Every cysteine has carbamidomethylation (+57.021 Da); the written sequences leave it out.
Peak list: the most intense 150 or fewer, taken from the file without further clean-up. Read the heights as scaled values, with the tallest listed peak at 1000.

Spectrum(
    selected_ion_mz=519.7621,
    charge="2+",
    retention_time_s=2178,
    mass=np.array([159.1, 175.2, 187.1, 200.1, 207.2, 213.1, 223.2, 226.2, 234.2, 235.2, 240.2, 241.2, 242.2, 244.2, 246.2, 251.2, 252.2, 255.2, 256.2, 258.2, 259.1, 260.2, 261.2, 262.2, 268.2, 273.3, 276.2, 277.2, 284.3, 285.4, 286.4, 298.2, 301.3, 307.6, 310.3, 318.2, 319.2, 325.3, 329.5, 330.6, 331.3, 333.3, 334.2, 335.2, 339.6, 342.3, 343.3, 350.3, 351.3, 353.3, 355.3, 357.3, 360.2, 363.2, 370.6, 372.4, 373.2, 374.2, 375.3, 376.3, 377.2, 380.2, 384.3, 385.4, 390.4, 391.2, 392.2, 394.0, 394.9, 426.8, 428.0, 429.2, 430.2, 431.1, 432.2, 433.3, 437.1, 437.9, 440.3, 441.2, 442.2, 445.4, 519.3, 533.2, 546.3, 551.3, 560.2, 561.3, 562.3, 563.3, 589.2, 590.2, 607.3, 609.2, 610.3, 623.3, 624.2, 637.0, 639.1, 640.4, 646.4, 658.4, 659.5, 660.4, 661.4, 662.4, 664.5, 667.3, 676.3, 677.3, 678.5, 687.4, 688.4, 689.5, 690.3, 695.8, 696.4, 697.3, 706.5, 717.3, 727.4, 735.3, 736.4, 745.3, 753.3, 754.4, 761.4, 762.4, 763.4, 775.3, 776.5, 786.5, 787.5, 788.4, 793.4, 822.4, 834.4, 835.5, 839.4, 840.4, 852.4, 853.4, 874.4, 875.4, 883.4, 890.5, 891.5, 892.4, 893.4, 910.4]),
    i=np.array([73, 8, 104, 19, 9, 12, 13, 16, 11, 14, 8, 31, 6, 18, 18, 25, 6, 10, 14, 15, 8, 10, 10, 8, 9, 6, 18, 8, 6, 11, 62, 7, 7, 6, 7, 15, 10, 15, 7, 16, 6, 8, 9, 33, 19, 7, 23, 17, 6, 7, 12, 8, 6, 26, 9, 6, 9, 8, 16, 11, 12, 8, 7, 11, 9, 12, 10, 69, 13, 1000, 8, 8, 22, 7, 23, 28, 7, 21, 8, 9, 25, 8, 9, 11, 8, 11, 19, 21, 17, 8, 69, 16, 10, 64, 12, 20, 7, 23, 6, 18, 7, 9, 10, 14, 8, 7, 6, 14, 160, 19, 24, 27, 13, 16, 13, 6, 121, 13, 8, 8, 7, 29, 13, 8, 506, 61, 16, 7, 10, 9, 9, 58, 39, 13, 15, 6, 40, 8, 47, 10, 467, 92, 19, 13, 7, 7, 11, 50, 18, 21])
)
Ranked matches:
* SVVGSSM(ox)EVK (high, 99%)
Chemical formula: C42H75N11O17S
Calculated monoisotopic mass: 1037.5063 Da
Mass error: +3.2 ppm
Matched intensity: 58%
Organism: Bdellovibrio bacteriovorus
Precursor neutral mass: 1037.510 Da
Residues whose order the peaks leave open: S1-V2, S6-V9
Assigned peaks: a2+ = 159.1, b2+ = 187.1, b4+ = 343.3, y8++ = 426.8, b5+ = 430.2, b5+ iso1 = 431.1, y5+ = 609.2, y5+ iso1 = 610.3, y6+ = 696.4, y6+ iso1 = 697.3, y7-H2O+ = 735.3, y7-H2O+ iso1 = 736.4, y7+ = 753.3, y7+ iso1 = 754.4, y8-H2O+ = 834.4, y8-H2O+ iso1 = 835.5, y8+ = 852.4, y8+ iso1 = 853.4, b9+ = 892.4, b9+ iso1 = 893.4

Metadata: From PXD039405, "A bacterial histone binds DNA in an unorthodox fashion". Whole cell extracts or sucrose-gradient fractions digested with LysC/trypsin (iST PreOmics kit); nano-LC C18 with DMSO/formic acid gradients; data-dependent positive mode on Q Exactive (HCD) or LTQ Orbitrap Velos (CID); MaxQuant label-free quantification. The sample: organism: Bdellovibrio bacteriovorus; material: cells; extract: sucrose gradient top fraction (soluble cytosolic proteins); method: LTQ Orbitrap Velos, CID, 120 min stepped gradient. Peptides were generated by digestion with trypsin. How were the ions fragmented? By CID. Expect fragment mass errors of up to 0.5 m/z.